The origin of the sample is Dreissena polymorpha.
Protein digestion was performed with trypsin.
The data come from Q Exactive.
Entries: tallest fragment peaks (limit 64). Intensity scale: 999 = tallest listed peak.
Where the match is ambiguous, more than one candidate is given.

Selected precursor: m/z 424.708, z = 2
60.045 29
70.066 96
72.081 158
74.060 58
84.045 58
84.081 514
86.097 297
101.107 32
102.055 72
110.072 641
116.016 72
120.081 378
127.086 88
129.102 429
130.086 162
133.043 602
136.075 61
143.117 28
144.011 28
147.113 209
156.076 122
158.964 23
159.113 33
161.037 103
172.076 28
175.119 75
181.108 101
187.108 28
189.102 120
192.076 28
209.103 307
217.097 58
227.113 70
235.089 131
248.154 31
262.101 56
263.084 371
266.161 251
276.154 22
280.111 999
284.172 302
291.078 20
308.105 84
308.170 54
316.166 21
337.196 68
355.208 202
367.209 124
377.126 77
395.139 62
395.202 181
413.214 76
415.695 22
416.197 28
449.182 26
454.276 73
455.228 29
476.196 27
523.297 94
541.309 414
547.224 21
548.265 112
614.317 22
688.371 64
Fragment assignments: 147.113 y1, 284.172 y2, 355.208 y3, 454.276 y4, 541.309 y5, 688.371 y6, 308.105 b2, 395.139 b3, 129.102 y1-H2O, 130.086 y1-NH3, 266.161 y2-H2O, 337.196 y3-H2O, 523.297 y5-H2O, 377.126 b3-H2O, 476.196 b4-H2O, 133.043 a1, 280.111 a2, 416.197 precursor-NH3(2+), 159.113 SV-CO internal, 181.108 AH-CO internal, 187.108 SV internal, 209.103 AH internal, 308.170 VAH internal, 395.202 SVAH internal, 60.045 S immonium, 72.081 V immonium, 84.081 K-NH3 immonium, 101.107 K immonium, 110.072 H immonium, 120.081 F immonium
Candidate sequences:
1. C[+57.0215]FSVAHK [near certain]
Modifications: carbamidomethylation on C1 | Matched intensity: 72% | Bonds covered: 6 of 6 | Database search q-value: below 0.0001 | Organism: Dreissena polymorpha | Observed mass: 847.401 Da | Residues the ladder does not order: none